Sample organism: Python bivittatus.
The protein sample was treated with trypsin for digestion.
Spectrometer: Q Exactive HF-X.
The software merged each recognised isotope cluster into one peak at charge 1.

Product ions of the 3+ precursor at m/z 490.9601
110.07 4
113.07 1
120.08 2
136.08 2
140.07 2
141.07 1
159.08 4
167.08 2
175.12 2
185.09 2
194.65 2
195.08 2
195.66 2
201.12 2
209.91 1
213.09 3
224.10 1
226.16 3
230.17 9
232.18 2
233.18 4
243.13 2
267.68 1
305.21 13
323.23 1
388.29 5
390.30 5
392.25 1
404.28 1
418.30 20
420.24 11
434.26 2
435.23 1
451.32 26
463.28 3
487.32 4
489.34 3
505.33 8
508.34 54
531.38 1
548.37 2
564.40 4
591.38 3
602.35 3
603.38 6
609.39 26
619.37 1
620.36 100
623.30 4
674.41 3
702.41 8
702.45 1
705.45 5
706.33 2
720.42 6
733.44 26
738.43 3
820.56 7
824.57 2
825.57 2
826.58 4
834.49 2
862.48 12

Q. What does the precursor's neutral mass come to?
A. Result 1469.858 Da; calc: (m/z − 1.00728) × 3.

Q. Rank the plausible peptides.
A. [+304.2071]-LSDLETGK[+304.2071] 0.99

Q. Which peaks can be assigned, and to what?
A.
620.36  b3
508.34  y2
733.44  b4
609.39  y3
451.32  y1
418.30  b1
305.21  cleaved tag
862.48  b5
505.33  b2
720.42  y4-H2O
390.30  a1
705.45  a4
487.32  b2-H2O
159.08  internal-TG
226.16  y1^2
602.35  b3-H2O
591.38  y3-H2O
738.43  y4
834.49  y5-NH3
243.13  internal-LE
141.07  internal-TG-H2O

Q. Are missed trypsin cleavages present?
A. No site was missed.